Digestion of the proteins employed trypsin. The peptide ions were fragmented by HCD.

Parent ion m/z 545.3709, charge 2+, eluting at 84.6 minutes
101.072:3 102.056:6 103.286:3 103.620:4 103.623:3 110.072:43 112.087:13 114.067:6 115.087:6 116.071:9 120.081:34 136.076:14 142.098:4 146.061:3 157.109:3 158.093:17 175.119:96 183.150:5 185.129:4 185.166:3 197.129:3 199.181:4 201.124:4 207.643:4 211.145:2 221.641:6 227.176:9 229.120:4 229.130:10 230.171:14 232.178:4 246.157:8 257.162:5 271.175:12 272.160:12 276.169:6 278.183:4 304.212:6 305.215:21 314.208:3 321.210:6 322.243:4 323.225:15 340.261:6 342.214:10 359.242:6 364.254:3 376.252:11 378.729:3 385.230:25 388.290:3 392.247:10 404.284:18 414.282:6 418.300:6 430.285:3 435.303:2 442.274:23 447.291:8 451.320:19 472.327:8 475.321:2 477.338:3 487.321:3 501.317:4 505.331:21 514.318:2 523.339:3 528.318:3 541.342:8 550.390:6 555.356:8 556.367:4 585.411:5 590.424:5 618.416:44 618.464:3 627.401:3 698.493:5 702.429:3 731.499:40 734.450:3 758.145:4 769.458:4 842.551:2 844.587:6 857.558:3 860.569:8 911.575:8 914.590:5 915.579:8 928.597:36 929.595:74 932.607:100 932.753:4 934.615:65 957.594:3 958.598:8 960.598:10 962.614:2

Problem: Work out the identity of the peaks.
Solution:
y(1): 175.12
b(3): 618.42
b(4): 731.50
tag ion: 305.22
b(2): 505.33
y(1)-17: 158.09
Imm-R-17: 112.09
y(3)-17: 342.21
b(1): 392.25
y(2)-17: 229.13
y(2): 246.16
y(4): 472.33
internal-LLL: 340.26
y(3): 359.24
b(5): 844.59
y(6): 698.49
a(3): 590.42
y(5): 585.41
a(1): 364.25
a(2): 477.34
b(2)-18: 487.32
y(1)-18: 157.11

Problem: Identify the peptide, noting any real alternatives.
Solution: (+304.21)-SLLLLAR, very strong